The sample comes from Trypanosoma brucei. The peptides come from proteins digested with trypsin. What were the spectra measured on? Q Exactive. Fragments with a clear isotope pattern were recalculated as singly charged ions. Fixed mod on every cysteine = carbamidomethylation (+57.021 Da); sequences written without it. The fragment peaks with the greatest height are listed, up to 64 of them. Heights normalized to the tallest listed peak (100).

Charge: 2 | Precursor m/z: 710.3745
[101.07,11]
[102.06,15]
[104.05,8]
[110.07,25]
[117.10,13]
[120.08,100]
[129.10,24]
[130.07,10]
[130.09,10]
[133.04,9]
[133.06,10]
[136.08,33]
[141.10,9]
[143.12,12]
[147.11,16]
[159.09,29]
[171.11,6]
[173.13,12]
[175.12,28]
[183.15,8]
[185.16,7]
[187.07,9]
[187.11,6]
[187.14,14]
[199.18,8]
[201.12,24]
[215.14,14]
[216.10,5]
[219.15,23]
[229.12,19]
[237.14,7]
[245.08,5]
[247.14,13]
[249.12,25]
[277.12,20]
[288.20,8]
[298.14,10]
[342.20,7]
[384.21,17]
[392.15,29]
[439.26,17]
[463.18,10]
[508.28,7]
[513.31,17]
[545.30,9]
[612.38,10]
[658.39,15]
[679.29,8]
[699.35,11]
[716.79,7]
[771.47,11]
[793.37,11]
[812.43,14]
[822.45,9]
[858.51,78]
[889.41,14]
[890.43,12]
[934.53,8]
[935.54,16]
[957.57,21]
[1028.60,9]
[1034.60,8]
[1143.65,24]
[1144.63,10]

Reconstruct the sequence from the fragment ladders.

The precursor is at m/z 710.3745, its charge is 2+, and its neutral mass is 1418.734 Da.

y ladder, read from the C-terminal end, beginning with water plus a proton (19.018):
y1 175.12: +156.10 = R
y2 288.20: +113.08 = L/I
y4 545.30: +257.10 = a gap consistent with A + W, or C(+57.02) + P, or E + Q
y5 658.39: +113.09 = L/I
y6 771.47: +113.08 = L/I
y7 858.51: +87.04 = S
y8 957.57: +99.06 = V
y9 1028.60: +71.03 = A
y10 1143.65: +115.05 = D
From the end of the y ladder to the whole peptide (MH+): 276.09 = a gap consistent with E + F, or E + M(+15.99)

Stepping through the b ions from the N-terminus, beginning from a proton (1.007):
b2 277.12: +276.11 = a gap consistent with E + F
b3 392.15: +115.03 = D
b4 463.18: +71.03 = A

That gives <276.11>DAVSLL<257.10>LR; these steps do not settle the rest. I and L are not distinguished.

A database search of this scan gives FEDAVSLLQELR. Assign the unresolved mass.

The gap of 276.11 is FE, calculated 276.111.
The gap of 257.10 is QE, calculated 257.101.
Calculated mass 1418.741 Da; observed 1418.734 Da.

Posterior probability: 0.99
Labelled peaks: {"immonium F": 120.08, "y7": 858.51, "b3": 392.15, "y1": 175.12, "a2": 249.12, "y10": 1143.65, "y8": 957.57, "b2": 277.12, "y5": 658.39, "immonium E": 102.06, "immonium Q": 101.07, "y6": 771.47, "b4": 463.18, "y4": 545.30, "y9": 1028.60, "y2": 288.20}